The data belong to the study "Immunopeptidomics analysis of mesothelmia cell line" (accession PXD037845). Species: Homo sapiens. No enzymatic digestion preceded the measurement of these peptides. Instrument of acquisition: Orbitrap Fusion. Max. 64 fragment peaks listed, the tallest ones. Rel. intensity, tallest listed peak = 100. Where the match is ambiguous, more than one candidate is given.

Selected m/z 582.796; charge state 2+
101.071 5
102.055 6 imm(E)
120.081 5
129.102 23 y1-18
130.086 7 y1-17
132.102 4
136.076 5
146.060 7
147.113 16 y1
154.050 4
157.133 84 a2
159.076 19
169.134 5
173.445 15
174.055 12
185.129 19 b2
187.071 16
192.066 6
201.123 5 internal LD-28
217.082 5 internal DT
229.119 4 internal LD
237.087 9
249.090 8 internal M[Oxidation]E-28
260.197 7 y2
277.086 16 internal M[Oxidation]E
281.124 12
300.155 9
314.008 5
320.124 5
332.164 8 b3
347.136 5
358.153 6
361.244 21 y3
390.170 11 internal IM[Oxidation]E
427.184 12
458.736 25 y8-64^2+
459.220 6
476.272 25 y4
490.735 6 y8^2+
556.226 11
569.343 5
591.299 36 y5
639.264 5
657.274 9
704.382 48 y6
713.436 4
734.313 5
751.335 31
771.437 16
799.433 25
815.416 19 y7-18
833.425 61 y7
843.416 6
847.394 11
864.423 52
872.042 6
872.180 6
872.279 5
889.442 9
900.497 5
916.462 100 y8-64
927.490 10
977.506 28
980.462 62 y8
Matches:
1) AIM[Oxidation]ELDDTLK: 0.99
Elemental formula: C49H85N11O19S; Share of listed intensity explained: 59%; Residues the ladder does not order: A1-I2